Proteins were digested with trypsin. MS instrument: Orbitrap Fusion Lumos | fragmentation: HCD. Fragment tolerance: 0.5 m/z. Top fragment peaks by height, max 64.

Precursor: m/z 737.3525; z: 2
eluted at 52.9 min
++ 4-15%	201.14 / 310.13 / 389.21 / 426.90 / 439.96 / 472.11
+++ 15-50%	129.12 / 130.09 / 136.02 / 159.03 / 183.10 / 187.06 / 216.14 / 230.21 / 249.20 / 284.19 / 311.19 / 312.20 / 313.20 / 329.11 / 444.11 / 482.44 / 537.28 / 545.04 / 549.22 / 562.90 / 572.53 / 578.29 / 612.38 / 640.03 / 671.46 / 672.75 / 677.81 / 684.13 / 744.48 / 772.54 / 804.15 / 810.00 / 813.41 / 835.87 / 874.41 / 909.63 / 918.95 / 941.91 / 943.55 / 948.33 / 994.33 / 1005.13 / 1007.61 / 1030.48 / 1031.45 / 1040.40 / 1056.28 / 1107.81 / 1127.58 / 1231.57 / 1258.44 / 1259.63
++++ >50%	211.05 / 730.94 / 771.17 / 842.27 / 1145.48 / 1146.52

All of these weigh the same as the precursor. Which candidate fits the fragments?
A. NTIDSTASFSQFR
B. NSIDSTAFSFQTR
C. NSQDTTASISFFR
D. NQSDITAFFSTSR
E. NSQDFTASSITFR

A: NTIDSTASFSQFR. Matched b and y ions stand at 12 for A, 0 for B, 2 for C, 3 for D and 1 for E.

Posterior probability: 0.99
Ion assignments: 537.28 is y_4; 684.13 is y_5 +F; 771.17 is y_6 +S; 842.27 is y_7 +A; 943.55 is y_8 +T; 472.11 is y_8^2; 1030.48 is y_9 +S; 1145.48 is y_10 +D; 1258.44 is y_11 +I; 216.14 is b_2 +NT; 329.11 is b_3 +I; 444.11 is b_4 +D; 671.46 is y_12-H2O^2; 311.19 is b_3-H2O; 312.20 is b_3-NH3; 1146.52 is y_10 M+1; 1259.63 is y_11 M+1